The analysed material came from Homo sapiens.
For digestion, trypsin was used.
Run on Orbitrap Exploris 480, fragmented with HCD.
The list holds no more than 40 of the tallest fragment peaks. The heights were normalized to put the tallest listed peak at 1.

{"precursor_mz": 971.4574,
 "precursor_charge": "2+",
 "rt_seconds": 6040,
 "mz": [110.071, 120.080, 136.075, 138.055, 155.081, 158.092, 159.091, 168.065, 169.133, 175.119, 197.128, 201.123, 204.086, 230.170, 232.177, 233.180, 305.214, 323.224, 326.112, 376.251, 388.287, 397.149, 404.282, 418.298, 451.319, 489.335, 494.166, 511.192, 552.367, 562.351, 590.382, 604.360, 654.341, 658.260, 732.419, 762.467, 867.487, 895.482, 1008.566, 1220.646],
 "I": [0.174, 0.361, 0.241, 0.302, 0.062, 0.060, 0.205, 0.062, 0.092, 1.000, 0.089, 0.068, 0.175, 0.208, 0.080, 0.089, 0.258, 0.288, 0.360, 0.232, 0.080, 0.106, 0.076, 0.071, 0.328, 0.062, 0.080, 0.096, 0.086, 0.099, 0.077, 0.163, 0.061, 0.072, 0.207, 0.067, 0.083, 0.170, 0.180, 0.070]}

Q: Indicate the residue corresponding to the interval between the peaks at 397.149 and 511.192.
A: The difference is 114.043, which corresponds to asparagine (N), residue mass 114.043.

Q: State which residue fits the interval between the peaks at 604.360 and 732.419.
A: The observed gap, 128.059, agrees with the residue mass of glutamine (Q), 128.059.

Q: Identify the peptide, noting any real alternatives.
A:
1. (+304.21)-ALDQYLM(+15.99)EFNAC(+47.98)R | 0.90

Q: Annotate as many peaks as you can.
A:
175.119	y1
326.112	y2
397.149	y3
511.192	y4
658.260	y5
376.251	b1
489.335	b2
604.360	b3
732.419	b4
895.482	b5
1008.566	b6
158.092	y1-NH3
494.166	y4-NH3
1220.646	b8-CH4SO
867.487	a5
120.080	imm. F
136.075	imm. Y
305.214	cleaved tag

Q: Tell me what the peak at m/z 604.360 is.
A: That's b3 at m/z 604.360, in other words the first 3 residues (ALD), charge 1+.

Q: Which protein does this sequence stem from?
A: Complement component C8 alpha chain (C8A, P07357), residues 486 to 498.